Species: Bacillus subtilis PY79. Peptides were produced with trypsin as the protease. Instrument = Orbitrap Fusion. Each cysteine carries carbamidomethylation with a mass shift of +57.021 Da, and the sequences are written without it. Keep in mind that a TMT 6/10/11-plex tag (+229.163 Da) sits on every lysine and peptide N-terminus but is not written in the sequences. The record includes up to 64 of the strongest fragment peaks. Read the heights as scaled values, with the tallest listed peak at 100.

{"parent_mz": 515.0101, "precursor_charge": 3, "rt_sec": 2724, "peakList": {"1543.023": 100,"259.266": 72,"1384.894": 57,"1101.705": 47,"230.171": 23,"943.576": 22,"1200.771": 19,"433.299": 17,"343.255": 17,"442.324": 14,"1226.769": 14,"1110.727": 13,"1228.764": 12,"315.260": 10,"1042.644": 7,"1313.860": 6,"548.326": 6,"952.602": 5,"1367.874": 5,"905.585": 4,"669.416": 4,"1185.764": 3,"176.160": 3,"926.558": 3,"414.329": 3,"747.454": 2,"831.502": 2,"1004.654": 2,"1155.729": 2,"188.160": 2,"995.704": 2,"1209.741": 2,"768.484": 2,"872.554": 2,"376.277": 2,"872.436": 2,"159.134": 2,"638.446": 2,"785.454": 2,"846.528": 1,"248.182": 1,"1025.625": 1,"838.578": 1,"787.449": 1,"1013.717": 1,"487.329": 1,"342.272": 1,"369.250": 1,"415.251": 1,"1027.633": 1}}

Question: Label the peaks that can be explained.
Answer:
m/z 376.28: y1 +K
m/z 433.30: y2 +G
m/z 548.33: y3 +D
m/z 905.59: y4 +K
m/z 1004.65: y5 +V
m/z 1101.71: y6 +P
m/z 1200.77: y7 +V
m/z 343.26: b1 +I
m/z 442.32: b2 +V
m/z 638.45: b4 +PV
m/z 995.70: b5 +K
m/z 1110.73: b6 +D
m/z 315.26: a1
m/z 414.33: a2
m/z 1543.02: prec
m/z 669.42: int(PVKD)
m/z 230.17: whole tag

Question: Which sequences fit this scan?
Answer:
- IVPVKDGK (prob. 0.99)

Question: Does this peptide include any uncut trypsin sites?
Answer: 1, namely after K5.